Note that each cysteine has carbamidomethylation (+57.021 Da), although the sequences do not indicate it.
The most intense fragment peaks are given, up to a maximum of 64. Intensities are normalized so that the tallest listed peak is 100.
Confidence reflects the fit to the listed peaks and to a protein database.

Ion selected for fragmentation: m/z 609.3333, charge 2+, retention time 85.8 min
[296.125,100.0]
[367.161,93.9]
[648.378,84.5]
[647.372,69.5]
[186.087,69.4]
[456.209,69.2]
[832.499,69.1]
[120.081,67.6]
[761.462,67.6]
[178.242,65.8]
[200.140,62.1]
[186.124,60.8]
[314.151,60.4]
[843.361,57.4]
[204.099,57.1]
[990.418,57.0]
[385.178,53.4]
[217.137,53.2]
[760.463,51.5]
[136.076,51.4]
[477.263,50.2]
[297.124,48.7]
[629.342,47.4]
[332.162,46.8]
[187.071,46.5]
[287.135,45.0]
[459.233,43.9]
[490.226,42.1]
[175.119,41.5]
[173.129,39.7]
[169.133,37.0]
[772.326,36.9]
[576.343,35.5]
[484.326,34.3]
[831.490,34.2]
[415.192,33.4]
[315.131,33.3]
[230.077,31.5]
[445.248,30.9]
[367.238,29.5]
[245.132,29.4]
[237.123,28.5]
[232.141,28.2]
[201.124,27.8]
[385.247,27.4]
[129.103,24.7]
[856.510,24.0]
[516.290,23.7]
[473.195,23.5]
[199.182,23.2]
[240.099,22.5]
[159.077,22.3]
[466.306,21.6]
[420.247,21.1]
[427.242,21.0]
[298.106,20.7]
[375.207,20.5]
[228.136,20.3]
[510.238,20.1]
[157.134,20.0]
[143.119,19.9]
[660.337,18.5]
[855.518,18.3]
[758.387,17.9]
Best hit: IMSLIAVTGQQG - very strong, 99%
PTMs: none
Molecular formula: C52H92N14O17S
Error: +2.9 ppm
Explained intensity: 20%
Bonds covered: 6 of 11
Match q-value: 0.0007
Organism: Moorella thermoacetica
Measured neutral mass: 1216.652 Da
Residues the ladder does not order: I1-M2, A6-V7, T8-Q10, Q11-G12
Fragment annotation:
[296.125,100.0] (unassigned)
[367.161,93.9] (unassigned)
[648.378,84.5] (unassigned)
[647.372,69.5] (unassigned)
[186.087,69.4] (y2-H2O)
[456.209,69.2] (unassigned)
[832.499,69.1] (unassigned)
[120.081,67.6] (unassigned)
[761.462,67.6] (unassigned)
[178.242,65.8] (unassigned)
[200.140,62.1] (unassigned)
[186.124,60.8] (unassigned)
[314.151,60.4] (b3-H2O)
[843.361,57.4] (unassigned)
[204.099,57.1] (y2)
[990.418,57.0] (unassigned)
[385.178,53.4] (unassigned)
[217.137,53.2] (a2)
[760.463,51.5] (unassigned)
[136.076,51.4] (unassigned)
[477.263,50.2] (unassigned)
[297.124,48.7] (unassigned)
[629.342,47.4] (unassigned)
[332.162,46.8] (b3)
[187.071,46.5] (y2-NH3)
[287.135,45.0] (unassigned)
[459.233,43.9] (unassigned)
[490.226,42.1] (y5)
[175.119,41.5] (unassigned)
[173.129,39.7] (unassigned)
[169.133,37.0] (unassigned)
[772.326,36.9] (unassigned)
[576.343,35.5] (unassigned)
[484.326,34.3] (unassigned)
[831.490,34.2] (unassigned)
[415.192,33.4] (unassigned)
[315.131,33.3] (y3-NH3)
[230.077,31.5] (unassigned)
[445.248,30.9] (b4)
[367.238,29.5] (unassigned)
[245.132,29.4] (b2)
[237.123,28.5] (unassigned)
[232.141,28.2] (unassigned)
[201.124,27.8] (unassigned)
[385.247,27.4] (unassigned)
[129.103,24.7] (unassigned)
[856.510,24.0] (unassigned)
[516.290,23.7] (unassigned)
[473.195,23.5] (y5-NH3)
[199.182,23.2] (unassigned)
[240.099,22.5] (unassigned)
[159.077,22.3] (unassigned)
[466.306,21.6] (unassigned)
[420.247,21.1] (unassigned)
[427.242,21.0] (b4-H2O)
[298.106,20.7] (unassigned)
[375.207,20.5] (unassigned)
[228.136,20.3] (unassigned)
[510.238,20.1] (unassigned)
[157.134,20.0] (unassigned)
[143.119,19.9] (unassigned)
[660.337,18.5] (y7)
[855.518,18.3] (unassigned)
[758.387,17.9] (unassigned)

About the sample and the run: The sample was sourced from Moorella thermoacetica ATCC 39073. Proteomics of the Moorella thermoacetica-CdS photosynthetic biohybrid system, aiming to clarify electron transport, CO2 fixation and energy production. Conditions of this sample: strain: ATCC 39073. Protease used: trypsin. Instrument: Orbitrap Fusion Lumos (fragmentation by HCD).